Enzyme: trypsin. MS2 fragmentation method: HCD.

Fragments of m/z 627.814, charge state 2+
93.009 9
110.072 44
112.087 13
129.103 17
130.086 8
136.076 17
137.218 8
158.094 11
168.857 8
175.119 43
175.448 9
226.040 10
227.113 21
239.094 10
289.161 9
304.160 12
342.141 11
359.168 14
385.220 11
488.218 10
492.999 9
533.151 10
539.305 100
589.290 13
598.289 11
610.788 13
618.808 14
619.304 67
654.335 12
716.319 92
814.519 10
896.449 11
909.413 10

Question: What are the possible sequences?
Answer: SRDELDHLNR
Match confidence: very high
Alternative assignments: nothing close

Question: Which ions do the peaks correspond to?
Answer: Imm-H = 110.072, Imm-R-NH3 = 112.087, y1-NH3 = 158.094, y1 = 175.119, b2-NH3 = 227.113, y2 = 289.161, b3-NH3 = 342.141, b3 = 359.168, y3-NH3 = 385.220, b4 = 488.218, y4 = 539.305, precursor-H2O^2+ = 618.808, precursor-NH3^2+ = 619.304, y5 = 654.335, b6 = 716.319, y7 = 896.449

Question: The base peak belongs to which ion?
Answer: Assignment for m/z 539.305: y4, i.e. the last 4 residues (HLNR), charge 1+.

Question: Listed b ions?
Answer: b3, b4 and b6.